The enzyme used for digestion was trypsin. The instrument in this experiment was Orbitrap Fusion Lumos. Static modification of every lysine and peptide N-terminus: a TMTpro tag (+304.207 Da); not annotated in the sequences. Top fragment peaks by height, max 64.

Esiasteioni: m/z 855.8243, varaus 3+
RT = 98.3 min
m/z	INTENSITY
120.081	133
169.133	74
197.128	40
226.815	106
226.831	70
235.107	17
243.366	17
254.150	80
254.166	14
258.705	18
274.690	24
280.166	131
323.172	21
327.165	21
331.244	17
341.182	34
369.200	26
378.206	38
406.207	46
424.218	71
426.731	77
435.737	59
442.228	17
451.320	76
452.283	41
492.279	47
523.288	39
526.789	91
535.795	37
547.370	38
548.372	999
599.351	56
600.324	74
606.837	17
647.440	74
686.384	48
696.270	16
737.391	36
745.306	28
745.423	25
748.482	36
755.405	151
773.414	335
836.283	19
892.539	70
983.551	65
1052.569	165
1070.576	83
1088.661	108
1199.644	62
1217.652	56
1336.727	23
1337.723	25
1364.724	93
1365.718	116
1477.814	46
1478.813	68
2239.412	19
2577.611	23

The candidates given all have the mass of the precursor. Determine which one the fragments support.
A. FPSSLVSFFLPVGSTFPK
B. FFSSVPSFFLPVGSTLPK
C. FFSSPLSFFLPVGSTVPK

Answer: C, FFSSPLSFFLPVGSTVPK.

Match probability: 99%
Matched peaks: 451.32: y1, 548.37: y2, 274.69: y2 2+, 647.44: y3, 748.48: y4, 892.54: y6, 1088.66: y8, 452.28: b1, 599.35: b2, 686.38: b3, 773.41: b4, 983.55: b6, 1070.58: b7, 1217.65: b8, 1364.72: b9, 1477.81: b10, 755.41: b4-H2O, 1052.57: b7-H2O, 1199.64: b8-H2O, 745.42: a4, 1336.73: a9, 169.13: int PV-CO, 197.13: int PV, 235.11: int FS, 254.15: int PVG, 341.18: int PVGS, 442.23: int PVGST, 120.08: imm. F, 1337.72: a9 M+1, 1365.72: b9 M+1, 1478.81: b10 M+1